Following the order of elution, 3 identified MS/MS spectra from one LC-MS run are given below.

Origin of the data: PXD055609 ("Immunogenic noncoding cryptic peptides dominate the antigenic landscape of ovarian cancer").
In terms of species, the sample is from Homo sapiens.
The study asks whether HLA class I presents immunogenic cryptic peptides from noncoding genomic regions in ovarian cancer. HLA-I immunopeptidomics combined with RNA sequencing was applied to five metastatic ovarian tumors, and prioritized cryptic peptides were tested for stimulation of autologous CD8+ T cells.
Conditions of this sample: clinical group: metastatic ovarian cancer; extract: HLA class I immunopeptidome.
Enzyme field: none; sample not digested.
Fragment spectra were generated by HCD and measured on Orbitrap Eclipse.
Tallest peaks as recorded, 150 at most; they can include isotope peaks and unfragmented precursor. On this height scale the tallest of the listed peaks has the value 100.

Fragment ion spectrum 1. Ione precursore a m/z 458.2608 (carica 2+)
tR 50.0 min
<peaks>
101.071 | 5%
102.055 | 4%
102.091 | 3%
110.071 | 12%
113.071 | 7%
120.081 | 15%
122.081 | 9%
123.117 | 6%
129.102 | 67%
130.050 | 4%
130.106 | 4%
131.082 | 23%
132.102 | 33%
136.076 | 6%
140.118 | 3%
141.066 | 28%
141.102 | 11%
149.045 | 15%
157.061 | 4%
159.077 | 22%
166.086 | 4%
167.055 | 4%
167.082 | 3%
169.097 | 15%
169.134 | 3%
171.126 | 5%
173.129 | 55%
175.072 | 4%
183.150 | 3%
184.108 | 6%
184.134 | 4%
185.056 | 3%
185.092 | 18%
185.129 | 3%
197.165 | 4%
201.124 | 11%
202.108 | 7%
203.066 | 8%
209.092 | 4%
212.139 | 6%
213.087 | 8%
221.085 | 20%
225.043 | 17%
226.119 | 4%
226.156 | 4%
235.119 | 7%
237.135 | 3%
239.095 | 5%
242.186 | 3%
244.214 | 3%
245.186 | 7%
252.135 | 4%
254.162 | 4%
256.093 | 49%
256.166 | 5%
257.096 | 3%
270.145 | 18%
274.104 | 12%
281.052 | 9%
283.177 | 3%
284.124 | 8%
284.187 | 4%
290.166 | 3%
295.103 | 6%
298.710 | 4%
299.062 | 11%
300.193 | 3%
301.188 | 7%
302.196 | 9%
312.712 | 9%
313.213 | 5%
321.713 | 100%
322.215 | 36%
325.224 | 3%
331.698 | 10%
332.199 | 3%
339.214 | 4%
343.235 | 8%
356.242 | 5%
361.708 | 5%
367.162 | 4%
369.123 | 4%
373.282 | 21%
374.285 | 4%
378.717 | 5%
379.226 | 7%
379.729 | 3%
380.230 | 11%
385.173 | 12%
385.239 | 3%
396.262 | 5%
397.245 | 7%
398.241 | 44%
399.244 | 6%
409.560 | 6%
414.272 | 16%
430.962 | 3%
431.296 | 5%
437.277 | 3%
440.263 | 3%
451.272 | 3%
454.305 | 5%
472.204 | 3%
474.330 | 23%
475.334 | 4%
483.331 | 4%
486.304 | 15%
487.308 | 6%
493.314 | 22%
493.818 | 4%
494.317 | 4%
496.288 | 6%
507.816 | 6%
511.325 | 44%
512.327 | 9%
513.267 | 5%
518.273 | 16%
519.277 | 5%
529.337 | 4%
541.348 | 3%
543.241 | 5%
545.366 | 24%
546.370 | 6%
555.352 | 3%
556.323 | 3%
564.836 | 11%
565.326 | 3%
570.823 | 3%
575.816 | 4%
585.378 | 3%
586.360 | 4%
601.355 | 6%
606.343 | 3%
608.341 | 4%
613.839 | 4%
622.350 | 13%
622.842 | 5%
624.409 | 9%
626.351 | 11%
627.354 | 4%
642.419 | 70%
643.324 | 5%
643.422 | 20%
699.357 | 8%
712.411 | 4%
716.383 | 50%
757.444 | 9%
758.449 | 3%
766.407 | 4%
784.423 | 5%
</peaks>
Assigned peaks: 132.102 y1 +L | 245.186 y2 +L | 373.282 y3 +K | 474.330 y4 +T | 545.366 y5 +A | 642.419 y6 +P | 321.713 y6^2 | 757.444 y7 +D | 379.226 y7^2 | 159.077 b2 +AS | 274.104 b3 +D | 543.241 b6 +PAT | 784.423 b8 +KL | 624.409 y6-H2O | 312.712 y6-H2O^2 | 141.066 b2-H2O | 256.093 b3-H2O | 766.407 b8-H2O | 131.082 a2 | 252.135 int(PAT-H2O) | 270.145 int(PAT) | 283.177 int(ATK-H2O) | 284.124 int(DPA) | 301.188 int(ATK) | 325.224 int(TKL-H2O) | 343.235 int(TKL) | 385.173 int(DPAT) | 398.241 int(PATK) | 414.272 int(ATKL) | 511.325 int(PATKL) | 257.096 b3-H2O M+1 | 313.213 y6-H2O^2 M+1 | 322.215 y6^2 M+1 | 374.285 y3 M+1 | 379.729 y7^2 M+1 | 399.244 int(PATK) M+1 | 475.334 y4 M+1 | 512.327 int(PATKL) M+1 | 546.370 y5 M+1 | 643.422 y6 M+1 | 758.449 y7 M+1
Best match: ASDPATKLL (99%)
Formula: C40H70N10O14; Explained intensity: 47%; Taxon: Homo sapiens; Order taken from the database: A1-S2

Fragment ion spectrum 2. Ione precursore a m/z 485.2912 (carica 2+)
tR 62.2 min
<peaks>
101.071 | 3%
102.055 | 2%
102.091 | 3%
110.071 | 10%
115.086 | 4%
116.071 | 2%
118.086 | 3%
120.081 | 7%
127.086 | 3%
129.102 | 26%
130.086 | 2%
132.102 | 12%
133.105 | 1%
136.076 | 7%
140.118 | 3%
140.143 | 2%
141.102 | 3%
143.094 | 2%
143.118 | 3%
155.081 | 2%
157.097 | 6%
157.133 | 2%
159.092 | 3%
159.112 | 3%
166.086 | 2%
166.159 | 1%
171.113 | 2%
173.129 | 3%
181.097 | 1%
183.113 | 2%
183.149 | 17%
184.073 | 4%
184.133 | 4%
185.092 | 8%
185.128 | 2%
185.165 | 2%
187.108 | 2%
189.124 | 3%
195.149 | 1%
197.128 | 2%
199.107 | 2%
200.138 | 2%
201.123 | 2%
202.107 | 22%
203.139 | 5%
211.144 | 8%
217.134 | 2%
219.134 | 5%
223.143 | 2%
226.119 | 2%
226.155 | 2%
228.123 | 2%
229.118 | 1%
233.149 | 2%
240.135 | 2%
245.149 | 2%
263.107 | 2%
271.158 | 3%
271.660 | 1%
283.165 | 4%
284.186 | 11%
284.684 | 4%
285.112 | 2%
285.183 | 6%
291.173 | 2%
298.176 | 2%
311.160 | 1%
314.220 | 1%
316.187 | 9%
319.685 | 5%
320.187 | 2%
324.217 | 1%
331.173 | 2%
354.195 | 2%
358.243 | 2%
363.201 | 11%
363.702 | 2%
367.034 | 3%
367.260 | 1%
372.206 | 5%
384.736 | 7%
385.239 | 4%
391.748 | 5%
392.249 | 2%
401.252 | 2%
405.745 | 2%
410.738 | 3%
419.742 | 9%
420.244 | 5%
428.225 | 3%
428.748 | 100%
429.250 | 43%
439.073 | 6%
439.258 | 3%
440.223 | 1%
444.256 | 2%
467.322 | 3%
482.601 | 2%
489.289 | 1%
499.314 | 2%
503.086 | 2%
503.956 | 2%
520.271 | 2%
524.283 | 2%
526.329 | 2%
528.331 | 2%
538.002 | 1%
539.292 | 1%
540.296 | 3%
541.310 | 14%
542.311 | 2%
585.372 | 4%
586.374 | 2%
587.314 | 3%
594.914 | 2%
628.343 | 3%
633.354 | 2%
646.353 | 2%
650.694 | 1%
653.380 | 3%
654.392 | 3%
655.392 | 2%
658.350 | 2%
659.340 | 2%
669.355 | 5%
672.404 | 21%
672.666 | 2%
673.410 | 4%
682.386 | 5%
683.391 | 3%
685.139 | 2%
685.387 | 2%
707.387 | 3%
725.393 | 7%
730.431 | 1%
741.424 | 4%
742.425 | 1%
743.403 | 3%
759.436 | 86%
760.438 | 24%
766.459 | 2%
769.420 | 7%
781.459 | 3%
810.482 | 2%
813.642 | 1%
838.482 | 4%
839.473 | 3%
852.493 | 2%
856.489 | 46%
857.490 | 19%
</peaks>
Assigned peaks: 132.102 y1 +L | 219.134 y2 +S | 316.187 y3 +P | 585.372 y5 +RL | 672.404 y6 +S | 759.436 y7 +S | 856.489 y8 +P | 428.748 y8^2 | 211.144 b2 +LP | 298.176 b3 +S | 541.310 b5 +SR | 271.158 b5^2 | 654.392 b6 +L | 838.482 b8 +PS | 419.742 b8^2 | 201.123 y2-H2O | 284.186 y5-H2O^2 | 741.424 y7-H2O | 524.283 b5-NH3 | 410.738 b8-H2O^2 | 183.149 a2 | 810.482 a8 | 157.097 int(PS-CO) | 185.092 int(PS) | 331.173 int(SSR) | 428.225 int(PSSR) | 444.256 int(SSRL) | 133.105 y1 M+1 | 271.660 b5^2 M+1 | 284.684 y5-H2O^2 M+1 | 420.244 b8^2 M+1 | 429.250 y8^2 M+1 | 542.311 b5 M+1 | 586.374 y5 M+1 | 655.392 b6 M+1 | 673.410 y6 M+1 | 742.425 y7-H2O M+1 | 760.438 y7 M+1 | 857.490 y8 M+1
Best match: LPSSRLPSL (99%)
Formula: C43H76N12O13; Explained intensity: 58%; Taxon: Homo sapiens; Order taken from the database: none

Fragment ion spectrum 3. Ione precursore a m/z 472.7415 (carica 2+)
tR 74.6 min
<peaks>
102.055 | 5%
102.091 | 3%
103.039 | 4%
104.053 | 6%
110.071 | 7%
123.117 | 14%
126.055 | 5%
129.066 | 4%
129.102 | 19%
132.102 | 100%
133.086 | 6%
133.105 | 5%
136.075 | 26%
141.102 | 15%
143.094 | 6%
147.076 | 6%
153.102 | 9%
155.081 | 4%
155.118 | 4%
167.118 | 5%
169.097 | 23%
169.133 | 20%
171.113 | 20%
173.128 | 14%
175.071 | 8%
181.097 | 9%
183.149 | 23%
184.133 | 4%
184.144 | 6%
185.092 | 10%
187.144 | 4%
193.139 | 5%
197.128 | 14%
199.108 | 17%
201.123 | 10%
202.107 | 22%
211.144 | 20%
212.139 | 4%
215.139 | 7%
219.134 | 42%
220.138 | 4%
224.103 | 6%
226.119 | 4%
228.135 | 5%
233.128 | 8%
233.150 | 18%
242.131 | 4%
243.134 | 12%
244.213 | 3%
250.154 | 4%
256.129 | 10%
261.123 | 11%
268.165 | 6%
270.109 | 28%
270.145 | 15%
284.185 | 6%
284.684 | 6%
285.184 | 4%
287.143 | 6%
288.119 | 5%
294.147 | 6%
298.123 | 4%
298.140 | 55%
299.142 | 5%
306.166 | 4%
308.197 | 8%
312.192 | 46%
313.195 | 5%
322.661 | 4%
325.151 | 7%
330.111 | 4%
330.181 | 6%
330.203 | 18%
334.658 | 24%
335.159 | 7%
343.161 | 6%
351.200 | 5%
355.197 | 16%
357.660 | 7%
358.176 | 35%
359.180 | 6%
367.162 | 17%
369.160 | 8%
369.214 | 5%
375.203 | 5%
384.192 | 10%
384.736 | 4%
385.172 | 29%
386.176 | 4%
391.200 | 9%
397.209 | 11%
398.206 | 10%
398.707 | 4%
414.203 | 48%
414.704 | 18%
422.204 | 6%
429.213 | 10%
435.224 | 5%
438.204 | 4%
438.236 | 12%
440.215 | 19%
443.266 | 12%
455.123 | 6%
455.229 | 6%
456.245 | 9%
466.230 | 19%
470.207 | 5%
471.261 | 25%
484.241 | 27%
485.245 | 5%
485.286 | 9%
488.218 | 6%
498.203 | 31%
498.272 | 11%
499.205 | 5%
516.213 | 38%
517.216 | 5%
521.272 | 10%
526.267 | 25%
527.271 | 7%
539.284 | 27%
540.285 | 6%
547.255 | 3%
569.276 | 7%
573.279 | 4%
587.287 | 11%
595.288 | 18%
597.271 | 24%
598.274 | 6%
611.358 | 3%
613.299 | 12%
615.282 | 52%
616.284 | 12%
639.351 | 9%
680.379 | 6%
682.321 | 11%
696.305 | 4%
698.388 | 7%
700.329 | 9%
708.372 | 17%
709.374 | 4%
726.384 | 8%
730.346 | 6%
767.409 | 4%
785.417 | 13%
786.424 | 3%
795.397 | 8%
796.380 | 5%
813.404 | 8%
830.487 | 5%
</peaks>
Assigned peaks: 132.102 y1 +L | 233.150 y2 +T | 330.203 y3 +P | 197.128 b2 +VP | 268.165 b3 +A | 397.209 b4 +E | 484.241 b5 +S | 615.282 b6 +M | 215.139 y2-H2O | 312.192 y3-H2O | 730.346 y7-H2O | 250.154 b3-H2O | 466.230 b5-H2O | 597.271 b6-H2O | 169.133 a2 | 369.214 a4 | 456.245 a5 | 587.287 a6 | 270.109 int(AES-H2O) | 288.119 int(AES) | 298.140 int(PAE) | 385.172 int(PAES) | 516.213 int(PAESM) | 102.055 imm. E | 104.053 imm. M | 133.105 y1 M+1 | 299.142 int(PAE) M+1 | 313.195 y3-H2O M+1 | 386.176 int(PAES) M+1 | 485.245 b5 M+1 | 517.216 int(PAESM) M+1 | 598.274 b6-H2O M+1 | 616.284 b6 M+1
Best match: VPAESMPTL (99%)
Formula: C41H69N9O14S; Explained intensity: 34%; Taxon: Homo sapiens; Order taken from the database: V1-P2